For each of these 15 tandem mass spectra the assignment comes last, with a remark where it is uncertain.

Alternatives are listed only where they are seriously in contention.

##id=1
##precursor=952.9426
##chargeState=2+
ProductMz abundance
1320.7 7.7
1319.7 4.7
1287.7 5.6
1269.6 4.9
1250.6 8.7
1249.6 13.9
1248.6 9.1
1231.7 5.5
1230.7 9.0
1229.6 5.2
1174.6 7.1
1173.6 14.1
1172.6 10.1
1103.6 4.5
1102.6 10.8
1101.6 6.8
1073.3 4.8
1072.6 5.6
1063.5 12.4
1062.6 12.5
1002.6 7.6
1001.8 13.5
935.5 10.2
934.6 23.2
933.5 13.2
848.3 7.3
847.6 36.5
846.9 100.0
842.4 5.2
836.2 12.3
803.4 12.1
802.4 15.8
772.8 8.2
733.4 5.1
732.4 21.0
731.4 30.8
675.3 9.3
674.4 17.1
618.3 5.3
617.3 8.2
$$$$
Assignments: y5+ = 617.3; y6+ = 674.4; y6+ 13C = 675.3; y7+ = 731.4; y8+ = 802.4; y9+ = 933.5; y10+ = 1062.6; b10+ = 1101.6; b11+ = 1172.6; b12+ = 1229.6; y11-H2O+ = 1230.7; y11-H2O+ 13C = 1231.7; y11+ = 1248.6; b13-NH3+ = 1269.6; y12+ = 1319.7
Rank 1: LAAAQEAWEMAGGPESER picked at isotope +2 (90%)
Backbone bonds with an ion: 8 of 17; Source protein: ABC transporter domain-containing protein (CHLRE_06g271850v5, A0A2K3DNE2); Protein's organism: Chlamydomonas reinhardtii; Residues the ladder does not order: L1-E6, P14-R18

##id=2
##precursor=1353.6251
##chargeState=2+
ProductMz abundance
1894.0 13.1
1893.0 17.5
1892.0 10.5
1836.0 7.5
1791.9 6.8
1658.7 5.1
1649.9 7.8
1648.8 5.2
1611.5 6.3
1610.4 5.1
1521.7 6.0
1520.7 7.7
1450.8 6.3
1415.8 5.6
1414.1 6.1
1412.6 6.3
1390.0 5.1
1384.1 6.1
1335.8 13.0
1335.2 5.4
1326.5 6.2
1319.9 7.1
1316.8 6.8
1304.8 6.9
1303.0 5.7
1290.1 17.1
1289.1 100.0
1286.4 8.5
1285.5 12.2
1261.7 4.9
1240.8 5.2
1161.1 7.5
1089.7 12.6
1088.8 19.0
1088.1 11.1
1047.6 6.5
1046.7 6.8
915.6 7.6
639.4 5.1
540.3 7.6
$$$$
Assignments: y4+ = 540.3; y5+ = 639.4; y7+ = 915.6; y8+ = 1046.7; b13+ = 1316.8; y16+ = 1892.0
Rank 1: ELAEEAGLGGEEMQDVMYLVTEYK picked at isotope +2 (90%)
Backbone bonds with an ion: 6 of 23; Source protein: Uncharacterized protein (CHLRE_07g313450v5, A0A2K3DII2); Protein's organism: Chlamydomonas reinhardtii; Residues the ladder does not order: E1-L8, G9-M13, Q14-V16, Y18-L19, T21-K24

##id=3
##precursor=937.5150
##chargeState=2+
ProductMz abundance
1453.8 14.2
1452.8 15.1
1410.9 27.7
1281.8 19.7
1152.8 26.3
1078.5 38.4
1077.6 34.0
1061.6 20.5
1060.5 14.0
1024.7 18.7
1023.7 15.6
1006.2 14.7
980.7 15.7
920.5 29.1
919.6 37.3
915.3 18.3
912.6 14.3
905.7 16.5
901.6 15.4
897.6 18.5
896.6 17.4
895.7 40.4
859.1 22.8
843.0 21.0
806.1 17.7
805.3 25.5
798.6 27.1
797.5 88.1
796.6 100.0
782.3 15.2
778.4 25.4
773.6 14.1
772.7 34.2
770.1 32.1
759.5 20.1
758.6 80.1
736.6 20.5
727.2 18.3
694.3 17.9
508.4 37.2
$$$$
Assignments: y13++ = 770.1; y7+ = 796.6; y8+ = 895.7; y8+ 13C = 896.6; y9+ = 1023.7; b9-H2O+ = 1060.5; b9-NH3+ = 1061.6; b9+ = 1078.5; y10+ = 1152.8; y11+ = 1281.8; y12+ = 1410.9
Rank 1: TYAKEEQ[Deamidated]QVPLQAVIR (50%); or TYAKEEQQ[Deamidated]VPLQAVIR (30%)

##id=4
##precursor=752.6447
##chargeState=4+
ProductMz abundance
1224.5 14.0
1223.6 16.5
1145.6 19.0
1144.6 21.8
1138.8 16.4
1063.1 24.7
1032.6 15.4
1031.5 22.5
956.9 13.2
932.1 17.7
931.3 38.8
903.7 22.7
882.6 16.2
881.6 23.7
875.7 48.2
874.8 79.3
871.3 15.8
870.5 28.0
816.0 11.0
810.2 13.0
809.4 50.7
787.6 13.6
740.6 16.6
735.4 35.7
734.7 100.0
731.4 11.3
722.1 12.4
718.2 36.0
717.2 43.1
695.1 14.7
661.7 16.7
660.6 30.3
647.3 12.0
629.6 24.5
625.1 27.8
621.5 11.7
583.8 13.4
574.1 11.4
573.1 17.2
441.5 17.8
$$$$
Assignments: y7++ = 441.5; b10++ = 573.1; y15+++ = 583.8; y10++ = 625.1; b11++ or y5-H2O+ = 629.6; y5+ = 647.3; y11++ = 660.6; b12++ = 695.1; y12++ = 717.2; y14++ = 809.4; y22+++ = 816.0; y15++ = 874.8; y7+ = 881.6; y7+ 13C = 882.6; y16++ = 931.3; y25+++ = 956.9; b9+ = 1031.5; b9+ 13C = 1032.6; b10+ = 1144.6; b10+ 13C = 1145.6; y22++ = 1223.6
Rank 1: HC[Carbamidomethyl]VYGLDADLIMLALATHEPHFVILR picked at isotope +3 (99%)
Backbone bonds with an ion: 11 of 25; Source protein: Uncharacterized protein (CHLRE_16g679900v5, A0A2K3CV53); Protein's organism: Chlamydomonas reinhardtii; Residues the ladder does not order: C2-Y4, G5-D9, L13-A14, T17-E19, P20-H21, F22-R26

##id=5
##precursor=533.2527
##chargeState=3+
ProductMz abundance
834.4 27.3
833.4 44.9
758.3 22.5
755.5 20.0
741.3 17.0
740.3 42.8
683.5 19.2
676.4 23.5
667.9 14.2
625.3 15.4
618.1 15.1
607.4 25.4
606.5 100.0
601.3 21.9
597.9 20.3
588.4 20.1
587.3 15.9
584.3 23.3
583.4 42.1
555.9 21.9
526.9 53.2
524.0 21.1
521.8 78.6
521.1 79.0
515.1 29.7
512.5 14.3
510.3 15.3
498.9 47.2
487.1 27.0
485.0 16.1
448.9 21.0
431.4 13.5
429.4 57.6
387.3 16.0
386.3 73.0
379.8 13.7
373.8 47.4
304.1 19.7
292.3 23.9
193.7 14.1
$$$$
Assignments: y4++ = 193.7; y4+ = 386.3; y4+ 13C = 387.3; y5+ = 487.1; b7++ = 498.9; precursor-H2O+++ = 526.9; b8++ = 555.9; b4+ = 587.3; y6+ = 601.3; b9++ = 606.5; b11++ = 683.5; b6+ = 833.4; b6+ 13C = 834.4
Rank 1: RWPFMDYNTPGGR picked at isotope +1 (99%)
Backbone bonds with an ion: 6 of 12; Source protein: Nucleotide-diphospho-sugar transferase domain-containing protein (CHLRE_07g347750v5, A0A2K3DL22); Protein's organism: Chlamydomonas reinhardtii; Residues the ladder does not order: R1-F4, M5-D6, P10-G11, G12-R13

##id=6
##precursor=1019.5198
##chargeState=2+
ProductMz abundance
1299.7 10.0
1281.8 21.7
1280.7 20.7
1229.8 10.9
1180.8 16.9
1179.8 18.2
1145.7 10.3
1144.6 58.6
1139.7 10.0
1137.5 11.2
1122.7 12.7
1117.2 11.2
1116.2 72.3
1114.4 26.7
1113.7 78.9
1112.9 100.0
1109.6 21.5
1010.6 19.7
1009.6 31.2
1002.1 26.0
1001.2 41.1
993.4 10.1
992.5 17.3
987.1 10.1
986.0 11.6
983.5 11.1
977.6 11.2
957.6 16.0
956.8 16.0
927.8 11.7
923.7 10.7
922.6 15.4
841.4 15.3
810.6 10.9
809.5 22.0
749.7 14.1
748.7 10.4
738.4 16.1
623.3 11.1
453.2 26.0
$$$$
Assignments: y3+ = 453.2; y5+ = 623.3; y6+ = 738.4; y7+ = 809.5; y7+ 13C = 810.6; y8+ = 922.6; y8+ 13C = 923.7; y9-NH3+ = 992.5; y9-NH3+ 13C = 993.4; y9+ = 1009.6; y10+ = 1122.7; y11+ = 1179.8; y11+ 13C = 1180.8; y12+ = 1280.7; b13-H2O+ = 1281.8; b13+ = 1299.7
Rank 1: LAELSNETGLSLADAVFMR picked at isotope +1 (99%)
Backbone bonds with an ion: 9 of 18; Source protein: Uncharacterized protein (CHLRE_12g551350v5, A0A2K3D657); Protein's organism: Chlamydomonas reinhardtii; Residues the ladder does not order: L1-E7, A15-V16, F17-R19

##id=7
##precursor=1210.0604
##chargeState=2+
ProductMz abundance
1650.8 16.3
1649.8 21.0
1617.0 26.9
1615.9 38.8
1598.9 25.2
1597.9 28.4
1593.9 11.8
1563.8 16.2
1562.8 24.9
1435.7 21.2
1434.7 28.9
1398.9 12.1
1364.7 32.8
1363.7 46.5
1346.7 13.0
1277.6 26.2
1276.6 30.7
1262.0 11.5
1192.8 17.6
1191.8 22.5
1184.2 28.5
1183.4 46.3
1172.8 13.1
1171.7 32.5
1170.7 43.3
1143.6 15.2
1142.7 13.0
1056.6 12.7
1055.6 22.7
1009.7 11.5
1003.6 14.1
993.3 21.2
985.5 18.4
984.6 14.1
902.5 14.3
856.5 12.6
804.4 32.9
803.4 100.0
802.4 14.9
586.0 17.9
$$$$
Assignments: y10+ = 803.4; y10+ 13C = 804.4; b9+ = 856.5; y11+ = 902.5; b11+ = 984.6; y12-H2O+ = 985.5; y12+ = 1003.6; b12+ = 1055.6; b12+ 13C = 1056.6; b13+ = 1142.7; y15+ = 1276.6; y15+ 13C = 1277.6; y16-NH3+ = 1346.7; y16+ = 1363.7; y16+ 13C = 1364.7; y17+ = 1434.7; y17+ 13C = 1435.7; y19+ = 1562.8; y19+ 13C = 1563.8; b18-H2O+ = 1597.9; b18-H2O+ 13C = 1598.9; b18+ = 1615.9; b18+ 13C = 1617.0; y20+ = 1649.8; y20+ 13C = 1650.8
Rank 1: ALEALAAESGAASGSETVGGNGN[Deamidated]GGGGR picked at isotope +1 (30%); or ALEALAAESGAASGSETVGGN[Deamidated]GNGGGGR picked at isotope +1 (25%)

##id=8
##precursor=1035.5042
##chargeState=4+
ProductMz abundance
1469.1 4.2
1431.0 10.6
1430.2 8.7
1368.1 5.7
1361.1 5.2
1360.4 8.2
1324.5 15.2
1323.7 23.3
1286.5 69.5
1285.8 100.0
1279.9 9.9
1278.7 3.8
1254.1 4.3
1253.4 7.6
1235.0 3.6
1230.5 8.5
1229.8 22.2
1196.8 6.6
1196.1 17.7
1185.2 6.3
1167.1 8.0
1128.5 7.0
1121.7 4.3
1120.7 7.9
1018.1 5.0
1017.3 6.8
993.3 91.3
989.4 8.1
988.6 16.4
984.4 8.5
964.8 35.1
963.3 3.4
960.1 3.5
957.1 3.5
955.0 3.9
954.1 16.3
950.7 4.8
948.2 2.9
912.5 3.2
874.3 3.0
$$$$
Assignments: y18++ = 964.8; y10+ = 1120.7; y10+ 13C = 1121.7; y36+++ or b13-H2O+ = 1285.8; b13-NH3+ = 1286.5; y37+++ = 1323.7
Rank 1: AVNPATSDYAVITGVEIHNWAAHLEEGGDPSMEFIAPTK picked at isotope +1 (65%)

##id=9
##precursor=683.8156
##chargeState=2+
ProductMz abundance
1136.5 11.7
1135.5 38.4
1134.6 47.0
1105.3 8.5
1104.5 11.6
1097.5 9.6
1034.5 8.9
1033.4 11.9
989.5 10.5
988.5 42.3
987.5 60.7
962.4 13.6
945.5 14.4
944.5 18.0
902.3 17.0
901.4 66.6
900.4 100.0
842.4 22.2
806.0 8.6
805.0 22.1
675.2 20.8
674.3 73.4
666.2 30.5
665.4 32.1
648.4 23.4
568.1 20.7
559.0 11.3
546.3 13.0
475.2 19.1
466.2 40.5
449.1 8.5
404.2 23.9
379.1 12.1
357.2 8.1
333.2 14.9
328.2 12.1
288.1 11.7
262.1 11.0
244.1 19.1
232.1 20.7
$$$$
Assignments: b2+ = 232.1; y2-H2O+ = 244.1; y2+ = 262.1; y3+ = 333.2; b3+ = 379.1; y4+ = 404.2; b4-NH3+ = 449.1; b4+ = 466.2; y5+ = 475.2; y6+ = 546.3; y9+ = 900.4; y9+ 13C = 901.4; b9-H2O+ = 944.5; b9+ = 962.4; y10+ = 987.5; y10+ 13C = 988.5; b10+ = 1033.4; b10+ 13C = 1034.5; b11+ = 1104.5; b11+ 13C = 1105.3; y11+ = 1134.6; y11+ 13C = 1135.5
Rank 1: AC[Carbamidomethyl]FSPEQAAAASR picked at isotope +1 (99%)
Backbone bonds with an ion: 8 of 12; Source protein: Non-specific serine/threonine protein kinase (CHLRE_02g088750v5, A0A2K3E138); Protein's organism: Chlamydomonas reinhardtii; Residues the ladder does not order: A1-C2, P5-Q7, S12-R13

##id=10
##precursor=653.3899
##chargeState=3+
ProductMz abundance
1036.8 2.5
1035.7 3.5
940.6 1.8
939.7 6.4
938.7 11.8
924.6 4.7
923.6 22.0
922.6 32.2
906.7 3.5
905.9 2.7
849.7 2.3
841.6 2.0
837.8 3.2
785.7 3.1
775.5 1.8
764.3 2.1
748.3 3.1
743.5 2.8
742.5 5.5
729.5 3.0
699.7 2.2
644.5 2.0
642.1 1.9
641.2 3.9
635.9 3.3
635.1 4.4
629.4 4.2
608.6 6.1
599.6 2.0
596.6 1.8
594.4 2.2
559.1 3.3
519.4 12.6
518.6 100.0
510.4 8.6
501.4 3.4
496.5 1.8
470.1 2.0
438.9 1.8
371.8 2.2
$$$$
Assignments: y6++ = 371.8; y8++ = 470.1; y4+ = 501.4; b9++ = 510.4; y9++ = 518.6; b10++ = 559.1; b11++ = 608.6; y5+ = 629.4; y6+ = 742.5; y6+ 13C = 743.5; b7+ = 775.5; b14++ = 785.7; y7+ = 841.6; b15++ = 849.7; b8+ = 922.6; b8+ 13C = 923.6; y8+ = 938.7; y8+ 13C = 939.7; y9+ = 1035.7; y9+ 13C = 1036.8
Rank 1: KGILFESFPPVLQLQLK picked at isotope +1 (99%)
Backbone bonds with an ion: 9 of 16; Source protein: ubiquitinyl hydrolase 1 (CHLRE_07g336200v5, A0A2K3DKA3); Protein's organism: Chlamydomonas reinhardtii; Residues the ladder does not order: K1-S7, L16-K17

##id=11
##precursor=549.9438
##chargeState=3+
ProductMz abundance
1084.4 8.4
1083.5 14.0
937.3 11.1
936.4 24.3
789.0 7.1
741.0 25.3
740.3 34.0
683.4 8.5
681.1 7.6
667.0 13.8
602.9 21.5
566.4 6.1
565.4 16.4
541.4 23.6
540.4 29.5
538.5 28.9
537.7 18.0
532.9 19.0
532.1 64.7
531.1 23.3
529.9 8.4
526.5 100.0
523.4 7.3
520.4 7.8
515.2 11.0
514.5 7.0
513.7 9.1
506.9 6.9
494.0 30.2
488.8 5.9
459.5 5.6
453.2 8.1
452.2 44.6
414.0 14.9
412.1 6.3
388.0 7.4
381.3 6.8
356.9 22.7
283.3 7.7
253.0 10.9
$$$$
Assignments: y2+ = 253.0; y5++ = 283.3; y6++ = 356.9; y3+ = 381.3; y7++ = 414.0; y4+ = 452.2; y4+ 13C = 453.2; b8-H2O++ = 459.5; y12+++ = 494.0; y13+++ = 526.5; y9++ = 538.5; y5+ = 565.4; y5+ 13C = 566.4; y10++ = 602.9; y11++ = 667.0; y12++ = 740.3; y13++ = 789.0; b8+ = 936.4; b8+ 13C = 937.3; b9+ = 1083.5; b9+ 13C = 1084.4
Rank 1: APFQEFTDFLAKPH (99%)
Backbone bonds with an ion: 11 of 13; Source protein: Small ribosomal subunit protein uS5 (CHLRE_01g039250v5, A0A2K3E794); Protein's organism: Chlamydomonas reinhardtii; Residues the ladder does not order: F6-T7, P13-H14

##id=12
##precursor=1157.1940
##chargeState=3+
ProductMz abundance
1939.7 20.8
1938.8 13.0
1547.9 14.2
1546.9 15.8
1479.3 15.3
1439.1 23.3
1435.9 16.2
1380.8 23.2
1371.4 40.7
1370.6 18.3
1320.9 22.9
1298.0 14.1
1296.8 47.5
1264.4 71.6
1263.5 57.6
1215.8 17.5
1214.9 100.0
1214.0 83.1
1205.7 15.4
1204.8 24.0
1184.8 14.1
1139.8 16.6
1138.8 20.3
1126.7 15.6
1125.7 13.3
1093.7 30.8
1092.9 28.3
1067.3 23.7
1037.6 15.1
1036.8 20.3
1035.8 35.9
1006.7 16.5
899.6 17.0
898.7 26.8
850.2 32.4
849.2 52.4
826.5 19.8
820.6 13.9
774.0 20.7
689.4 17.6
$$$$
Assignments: y15++ = 849.2; y16++ = 898.7; y19++ = 1035.8; y20++ = 1092.9; y9+ = 1126.7; y22++ = 1214.0; y23++ = 1263.5; b23++ = 1264.4; y11+ = 1296.8; y11+ 13C = 1298.0; y25++ or a12+ = 1370.6; b25-H2O++ = 1380.8
Rank 1: YSTC[Carbamidomethyl]SETLVLEDGSEVGPC[Carbamidomethyl]SAVWIHPVN[Deamidated]GM[Oxidation]R picked at isotope +2 (90%)
Backbone bonds with an ion: 9 of 30; Source protein: Kazal-like domain-containing protein (CHLRE_14g632450v5, A0A2K3CYT0); Protein's organism: Chlamydomonas reinhardtii; Residues the ladder does not order: Y1-L8, L10-E11, G13-E15, G17-S20, A21-V22, I24-R31

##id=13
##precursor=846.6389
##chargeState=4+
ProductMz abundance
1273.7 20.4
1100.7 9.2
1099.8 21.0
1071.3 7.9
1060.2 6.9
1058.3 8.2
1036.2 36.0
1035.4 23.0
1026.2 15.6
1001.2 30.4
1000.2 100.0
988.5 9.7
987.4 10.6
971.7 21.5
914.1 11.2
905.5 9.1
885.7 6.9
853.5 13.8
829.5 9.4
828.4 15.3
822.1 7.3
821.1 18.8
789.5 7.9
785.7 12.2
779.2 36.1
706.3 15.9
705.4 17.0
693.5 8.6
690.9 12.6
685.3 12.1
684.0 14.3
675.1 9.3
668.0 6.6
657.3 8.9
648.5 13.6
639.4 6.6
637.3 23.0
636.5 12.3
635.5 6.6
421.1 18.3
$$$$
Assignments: b14++ = 657.3; y23+++ = 690.9; b17++ = 779.2; y17++ = 785.7; y18++ = 821.1; y19++ = 885.7; y20++ = 914.1; y21++ = 971.7; y22++ = 1000.2; y23++ = 1035.4; y24++ = 1071.3; y25++ = 1099.8
Rank 1: THVATSASADDEGAAGN[Deamidated]GEAGGDGTGDGTPLAQPAKK picked at isotope +1 (75%); or THVATSASADDEGAAGNGEAGGDGTGDGTPLAQ[Deamidated]PAKK picked at isotope +1 (5%)
Source protein: Pseudouridine synthase I TruA alpha/beta domain-containing protein (CHLRE_02g086050v5, A0A2K3E0W3); Protein's organism: Chlamydomonas reinhardtii

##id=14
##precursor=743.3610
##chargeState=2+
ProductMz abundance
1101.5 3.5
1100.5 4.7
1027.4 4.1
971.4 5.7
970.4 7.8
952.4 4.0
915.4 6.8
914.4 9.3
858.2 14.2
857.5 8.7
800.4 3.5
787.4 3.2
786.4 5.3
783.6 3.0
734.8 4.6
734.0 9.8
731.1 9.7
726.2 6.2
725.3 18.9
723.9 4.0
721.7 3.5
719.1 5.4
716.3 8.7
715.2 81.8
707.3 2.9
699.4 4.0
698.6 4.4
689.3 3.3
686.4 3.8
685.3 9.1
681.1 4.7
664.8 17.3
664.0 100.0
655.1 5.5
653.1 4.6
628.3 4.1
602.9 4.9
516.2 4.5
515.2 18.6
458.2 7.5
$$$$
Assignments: y4+ = 458.2; y5+ = 515.2; y5+ 13C = 516.2; y13++ = 664.0; y7+ = 685.3; y7+ 13C = 686.4; precursor-H2O++ = 734.0; y8+ = 786.4; y8+ 13C = 787.4; b8+ = 800.4; y9+ = 857.5; y10+ = 914.4; y10+ 13C = 915.4; b10-H2O+ = 952.4; b10+ = 970.4; b10+ 13C = 971.4; b11+ = 1027.4; y11+ = 1100.5; y11+ 13C = 1101.5
Rank 1: SAPEWGATGLGPADR picked at isotope +1 (99%)
Backbone bonds with an ion: 8 of 14; Source protein: Uncharacterized protein (CHLRE_02g090600v5, A0A2K3E172); Protein's organism: Chlamydomonas reinhardtii; Residues the ladder does not order: S1-A2, P3-E4, G9-L10, P12-R15

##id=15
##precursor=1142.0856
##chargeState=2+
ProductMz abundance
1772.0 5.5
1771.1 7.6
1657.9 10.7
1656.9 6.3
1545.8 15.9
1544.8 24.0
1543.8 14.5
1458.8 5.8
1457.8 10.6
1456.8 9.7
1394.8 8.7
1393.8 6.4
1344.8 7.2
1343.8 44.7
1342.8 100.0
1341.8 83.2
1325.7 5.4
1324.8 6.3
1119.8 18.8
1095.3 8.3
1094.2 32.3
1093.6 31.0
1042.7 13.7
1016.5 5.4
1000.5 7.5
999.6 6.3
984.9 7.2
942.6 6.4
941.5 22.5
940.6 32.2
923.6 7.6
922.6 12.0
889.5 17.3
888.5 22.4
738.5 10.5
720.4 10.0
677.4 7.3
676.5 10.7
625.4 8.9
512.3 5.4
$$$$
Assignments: b5+ = 512.3; b6+ = 625.4; y6+ = 676.5; b7-H2O+ = 720.4; b7+ = 738.5; y8+ = 888.5; b9-H2O+ = 922.6; b9-H2O+ 13C = 923.6; b9+ = 940.6; b9+ 13C = 941.5; y9-NH3+ = 999.6; y9+ = 1016.5; y12-NH3+ = 1324.8; y12-NH3+ 13C = 1325.7; y12+ = 1341.8; b13+ = 1393.8; y13+ = 1456.8; y13+ 13C = 1457.8; y14+ = 1543.8; y15+ = 1656.9
Rank 1: TPDVVLLSDPEVQPDSANKEK picked at isotope +2 (85%)
Backbone bonds with an ion: 8 of 20; Source protein: Flagellar associated protein (CHLRE_12g487700v5, A0A2K3D2B3); Protein's organism: Chlamydomonas reinhardtii; Residues the ladder does not order: T1-V5, P10-V12, P14-D15, S16-K21

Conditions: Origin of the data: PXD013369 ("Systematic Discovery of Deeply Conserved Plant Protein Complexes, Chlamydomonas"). The specimen is from Chlamydomonas reinhardtii. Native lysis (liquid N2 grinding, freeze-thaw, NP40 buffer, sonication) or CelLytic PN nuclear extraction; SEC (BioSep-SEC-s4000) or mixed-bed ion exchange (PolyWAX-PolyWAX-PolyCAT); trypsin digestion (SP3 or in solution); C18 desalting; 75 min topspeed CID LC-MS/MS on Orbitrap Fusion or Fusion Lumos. Digestion: trypsin. Fragments were measured at unit resolution, so match them within 0.5 m/z.